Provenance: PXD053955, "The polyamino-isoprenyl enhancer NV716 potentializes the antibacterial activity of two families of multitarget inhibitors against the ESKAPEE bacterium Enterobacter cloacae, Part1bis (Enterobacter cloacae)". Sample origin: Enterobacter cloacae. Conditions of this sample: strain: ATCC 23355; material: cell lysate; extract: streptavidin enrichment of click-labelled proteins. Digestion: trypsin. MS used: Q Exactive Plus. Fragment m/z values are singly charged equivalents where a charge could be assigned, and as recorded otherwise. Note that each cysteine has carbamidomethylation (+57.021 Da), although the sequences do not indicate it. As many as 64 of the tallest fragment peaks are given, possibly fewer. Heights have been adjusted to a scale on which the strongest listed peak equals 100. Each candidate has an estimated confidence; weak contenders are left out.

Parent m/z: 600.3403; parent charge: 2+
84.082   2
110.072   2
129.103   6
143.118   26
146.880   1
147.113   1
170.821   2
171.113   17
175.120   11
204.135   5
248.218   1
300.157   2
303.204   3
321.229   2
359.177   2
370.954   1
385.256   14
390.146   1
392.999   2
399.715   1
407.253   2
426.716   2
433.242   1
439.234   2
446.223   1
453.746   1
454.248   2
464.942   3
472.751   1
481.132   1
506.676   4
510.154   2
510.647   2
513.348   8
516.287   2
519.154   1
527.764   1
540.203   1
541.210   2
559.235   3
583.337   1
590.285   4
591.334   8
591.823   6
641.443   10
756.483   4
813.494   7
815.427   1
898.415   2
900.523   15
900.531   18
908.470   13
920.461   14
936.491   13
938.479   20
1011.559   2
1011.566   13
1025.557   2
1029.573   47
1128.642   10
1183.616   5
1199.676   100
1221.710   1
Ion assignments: 84.082 K-17 immonium; 143.118 a_2; 171.113 b_2; 175.120 y_1; 300.157 b_3; 321.229 y_5(2+); 385.256 y_3; 407.253 y_7(2+); 513.348 y_4; 559.235 b_6; 591.334 precursor-18(2+); 591.823 precursor-17(2+); 641.443 y_5; 756.483 y_6; 813.494 y_7; 815.427 b_8; 900.523 y_8; 1011.559 y_9-18; 1025.557 b_10; 1029.573 y_9; 1128.642 y_10; 1199.676 precursor
Likeliest peptide: AVESGDKKPLR 99%
Modified residues: none | Error: -0.8 ppm | Intensity explained: 65% | Cleavages seen: 9 of 10 | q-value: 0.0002 | Protein match: Small ribosomal subunit protein uS19 (rpsS, A0A0M9IPM9) | Observed mass: 1198.666 Da | Residues whose order the peaks leave open: P9-L10